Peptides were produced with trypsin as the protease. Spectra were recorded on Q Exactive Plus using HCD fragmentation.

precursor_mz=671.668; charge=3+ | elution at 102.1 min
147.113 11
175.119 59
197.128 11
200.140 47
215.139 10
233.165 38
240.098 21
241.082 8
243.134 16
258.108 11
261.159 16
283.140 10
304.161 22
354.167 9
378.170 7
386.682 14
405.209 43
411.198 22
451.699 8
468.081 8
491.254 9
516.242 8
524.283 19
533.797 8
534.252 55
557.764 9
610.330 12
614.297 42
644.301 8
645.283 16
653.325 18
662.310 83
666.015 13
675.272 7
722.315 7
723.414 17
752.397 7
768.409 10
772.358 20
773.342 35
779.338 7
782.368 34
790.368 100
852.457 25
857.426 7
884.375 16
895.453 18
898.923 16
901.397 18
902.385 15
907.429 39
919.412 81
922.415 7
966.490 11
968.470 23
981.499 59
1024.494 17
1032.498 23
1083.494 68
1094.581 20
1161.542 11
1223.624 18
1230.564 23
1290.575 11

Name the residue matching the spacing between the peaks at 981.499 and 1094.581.
Observed difference: 113.082. Matching residue: leucine or isoleucine (L/I). Residue mass: 113.084.

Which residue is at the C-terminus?
Residue: arginine (R).

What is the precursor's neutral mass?
Applying (m/z − 1.00728) × 3 yields 2011.982 Da.

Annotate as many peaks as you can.
* 175.12 = y_1 +R
* 304.16 = y_2 +E
* 405.21 = y_3 +T
* 534.25 = y_4 +E
* 662.31 = y_5 +Q
* 790.37 = y_6 +Q
* 919.41 = y_7 +E
* 1032.50 = y_8 +L
* 1161.54 = y_9 +E
* 1290.58 = y_10 +E
* 907.43 = y_15 2+
* 200.14 = b_2 +AK
* 610.33 = b_6
* 723.41 = b_7 +I
* 852.46 = b_8 +E
* 981.50 = b_9 +E
* 491.25 = b_9 2+
* 1094.58 = b_10 +L
* 1223.62 = b_11 +E
* 516.24 = y_4-H2O
* 644.30 = y_5-H2O
* 645.28 = y_5-NH3
* 772.36 = y_6-H2O
* 773.34 = y_6-NH3
* 386.68 = y_6-H2O 2+
* 901.40 = y_7-H2O
* 902.39 = y_7-NH3
* 451.70 = y_7-NH3 2+
* 898.92 = y_15-NH3 2+
* 215.14 = internal-IE-CO
* 240.10 = internal-EQ-H2O
* 243.13 = internal-IE
* 258.11 = internal-EQ
* 283.14 = internal-PGQ
* 411.20 = internal-PGQQ
* 524.28 = internal-PGQQI
* 653.33 = internal-PGQQIE

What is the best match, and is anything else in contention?
* AKPGQQIEELEQQETER 99%
Probably co-isolated: IFDSEQNYSIK (2+, m/z 672.33): y_1 147.11, b_2 261.16, y_6 752.40, y_8 968.47, y_9 1083.49, y_10 1230.56